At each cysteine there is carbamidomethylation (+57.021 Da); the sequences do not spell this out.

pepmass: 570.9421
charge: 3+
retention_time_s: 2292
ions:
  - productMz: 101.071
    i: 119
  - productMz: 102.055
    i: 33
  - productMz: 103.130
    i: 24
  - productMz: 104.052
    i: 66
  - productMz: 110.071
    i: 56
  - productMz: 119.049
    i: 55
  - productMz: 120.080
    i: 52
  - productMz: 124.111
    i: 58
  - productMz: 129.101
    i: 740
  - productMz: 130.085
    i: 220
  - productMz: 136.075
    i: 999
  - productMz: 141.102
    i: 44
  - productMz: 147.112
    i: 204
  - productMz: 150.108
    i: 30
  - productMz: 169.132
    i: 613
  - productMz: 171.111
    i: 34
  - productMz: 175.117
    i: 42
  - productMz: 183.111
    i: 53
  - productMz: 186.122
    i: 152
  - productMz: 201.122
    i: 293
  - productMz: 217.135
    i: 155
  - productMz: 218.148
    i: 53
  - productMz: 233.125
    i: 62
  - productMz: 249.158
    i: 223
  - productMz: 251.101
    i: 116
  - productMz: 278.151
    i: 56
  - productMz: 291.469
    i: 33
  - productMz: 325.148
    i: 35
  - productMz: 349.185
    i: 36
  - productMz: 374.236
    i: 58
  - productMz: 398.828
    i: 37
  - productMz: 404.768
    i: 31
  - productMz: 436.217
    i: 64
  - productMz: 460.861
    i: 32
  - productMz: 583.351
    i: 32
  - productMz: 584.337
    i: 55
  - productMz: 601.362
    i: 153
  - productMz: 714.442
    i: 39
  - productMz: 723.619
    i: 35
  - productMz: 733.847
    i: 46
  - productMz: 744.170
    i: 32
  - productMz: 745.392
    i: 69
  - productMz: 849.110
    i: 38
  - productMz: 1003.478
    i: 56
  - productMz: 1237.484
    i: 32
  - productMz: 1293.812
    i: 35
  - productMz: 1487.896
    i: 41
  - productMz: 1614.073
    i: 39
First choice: LMDYGKFKYESAMK, probability 0.90
Modifications: none; Elemental formula: C78H119N17O22S2; Matched intensity: 49%; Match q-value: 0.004; Species: Streptomyces coelicolor
Fragment ions: 102.055: immonium E, 104.052: immonium M, 120.080: immonium F, 129.101: y1-H2O, 130.085: y1-NH3, 136.075: immonium Y, 147.112: y1, 217.135: a2, 278.151: y2, 349.185: y3, 436.217: y4, 733.847: y12++, 1003.478: y8

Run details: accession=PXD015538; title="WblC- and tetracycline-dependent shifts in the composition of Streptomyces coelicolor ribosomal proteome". The sample was prepared from Streptomyces coelicolor A3(2). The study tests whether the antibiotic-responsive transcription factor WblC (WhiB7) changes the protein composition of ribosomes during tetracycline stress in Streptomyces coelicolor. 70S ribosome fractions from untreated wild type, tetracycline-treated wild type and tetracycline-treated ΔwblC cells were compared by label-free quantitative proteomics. Sample conditions: strain: A3(2); material: 70S ribosome fraction; genotype: wild type; treatment: untreated. The protease here was trypsin. Recorded with HCD fragmentation (instrument: Q Exactive).